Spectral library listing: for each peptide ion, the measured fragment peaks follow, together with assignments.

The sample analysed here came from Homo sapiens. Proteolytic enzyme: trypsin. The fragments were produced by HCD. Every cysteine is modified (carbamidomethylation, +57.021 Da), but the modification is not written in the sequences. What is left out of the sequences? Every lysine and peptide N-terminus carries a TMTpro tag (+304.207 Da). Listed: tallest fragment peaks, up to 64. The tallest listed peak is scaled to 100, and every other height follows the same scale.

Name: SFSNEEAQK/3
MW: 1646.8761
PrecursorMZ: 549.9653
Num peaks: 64
120.081 28 immonium F
155.081 8
173.091 3
183.076 10
184.071 3 internal-SN-H2O
185.055 4
194.647 3
200.103 8 internal-AQ
202.082 5 internal-SN
226.082 8 internal-NE-H2O
226.164 5 y1 2+
230.170 9
233.179 3
241.081 10 internal-EE-H2O
244.092 9 internal-NE
259.092 6 internal-EE
281.188 17
281.679 12 y2-NH3 2+
286.103 5
290.193 3 y2 2+
296.087 5
304.672 6
305.214 18 cleaved tag
308.684 3
314.097 5
361.693 5
364.252 3 a1
374.236 9
388.288 10
392.247 39 b1
412.709 4
417.702 5
426.708 4
435.220 8
450.316 3
451.320 100 y1
511.320 9 a2
521.304 10 b2-H2O
539.314 49 b2
561.368 8 y2-H2O
562.351 37 y2-NH3
579.378 41 y2
598.351 7 a3
608.336 32 b3-H2O
615.378 4
625.358 4
626.346 44 b3
633.387 7 y3-NH3
643.371 4
650.415 39 y3
712.395 11 a4
722.378 8 b4-H2O
723.372 4
740.388 74 b4
761.446 4 y4-H2O
779.458 6 y4
841.436 11 a5
851.419 3 b5-H2O
852.408 5 b5-NH3
869.431 39 b5
970.479 4 a6
981.452 4 b6-NH3
998.473 13 b6
1069.511 3 b7
Reliability: near certain, 99%

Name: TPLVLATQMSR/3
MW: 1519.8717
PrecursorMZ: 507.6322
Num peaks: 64
110.071 17
112.087 4 immonium R-NH3
120.081 53
136.076 24
143.118 6
157.133 4 internal-LA-CO
158.092 5 y1-NH3
167.081 5
171.113 5
175.119 17 y1
185.129 5 internal-LA
185.165 5
195.076 7
212.103 4 internal-TQ-H2O
230.114 8 internal-TQ
230.171 8
233.180 5
235.108 5
238.164 6
243.157 4
245.124 5 y2-NH3
252.162 5
262.151 7 y2
283.140 5
305.216 16 cleaved tag
323.225 5
362.238 6
376.165 5 y3-NH3
388.253 12
388.289 6
393.192 12 y3
404.285 7
406.264 76 b1
451.321 21
452.284 6
504.224 4 y4-NH3
521.249 13 y4
533.326 16
548.373 10
552.368 4
576.367 4
580.364 6
581.365 6
588.405 19 a3
603.361 4
604.363 28
615.348 5
616.401 100 b3
622.297 39 y5
640.364 4
675.324 14 y6-H2O
675.402 10
684.369 9
687.473 9 a4
693.334 51 y6
696.393 6
697.396 7
702.379 12
715.469 51 b4
788.407 10 y7-H2O
801.448 4
806.418 36 y7
905.482 9 y8
989.489 4
Reliability: near certain, 99%

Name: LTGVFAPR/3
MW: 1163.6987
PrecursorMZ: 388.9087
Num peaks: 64
110.071 1
112.087 4 immonium R-NH3
113.071 1
114.103 1
115.087 5
116.071 2
120.081 84 immonium F
136.076 8
136.589 2 y2 2+
140.082 7
141.102 2 internal-AP-CO
157.097 2 internal-GV
157.108 1 y1-H2O
158.092 7 y1-NH3
159.076 2 internal-TG
169.097 1 internal-AP
175.119 30 y1
185.103 1
191.118 14 internal-FA-CO
195.656 5
212.139 5
213.124 1
219.113 6 internal-FA
219.149 2
229.129 1
230.150 3
230.172 3
233.182 1
245.642 3 y4 2+
251.173 12
254.161 2 y2-H2O
255.145 44 y2-NH3
265.685 2
272.172 41 y2
279.684 2
304.165 2 internal-GVF
304.212 1
305.216 22 cleaved tag
307.187 2
325.199 1 y3-H2O
326.182 7 y3-NH3
343.209 34 y3
418.301 32 b1
451.320 3
473.250 1 y4-NH3
475.322 4
490.276 100 y4
491.346 2 a2
501.337 10 b2-H2O
505.295 1
519.348 21 b2
532.342 6
548.376 4 a3
558.359 14 b3-H2O
564.332 1
575.367 2
576.369 73 b3
589.344 6 y5
614.384 1
629.434 1
646.366 13 y6
647.443 10 a4
657.428 1 b4-H2O
675.438 10 b4
Reliability: near certain, 99%